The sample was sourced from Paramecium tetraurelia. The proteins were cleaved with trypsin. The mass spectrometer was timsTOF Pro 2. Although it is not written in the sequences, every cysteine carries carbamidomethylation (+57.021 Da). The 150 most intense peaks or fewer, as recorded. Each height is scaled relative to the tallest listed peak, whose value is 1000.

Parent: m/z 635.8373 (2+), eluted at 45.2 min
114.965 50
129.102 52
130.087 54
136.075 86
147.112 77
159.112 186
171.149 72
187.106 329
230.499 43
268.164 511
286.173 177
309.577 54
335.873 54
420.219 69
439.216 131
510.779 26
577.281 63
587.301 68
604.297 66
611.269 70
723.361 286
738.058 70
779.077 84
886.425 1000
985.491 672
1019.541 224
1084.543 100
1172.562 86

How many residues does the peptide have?
11 residues in total.

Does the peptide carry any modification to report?
Negative.

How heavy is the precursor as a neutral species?
M = (m/z − 1.00728) × 2 = 1269.660 Da.

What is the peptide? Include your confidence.
VSVVYGNLYEK
Confidence in the match: firm

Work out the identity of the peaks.
147.11: y1
439.22: y3
723.36: y6
886.43: y7
985.49: y8
187.11: b2
286.17: b3
129.10: y1-H2O
130.09: y1-NH3
268.16: b3-H2O
159.11: a2
136.08: immonium Y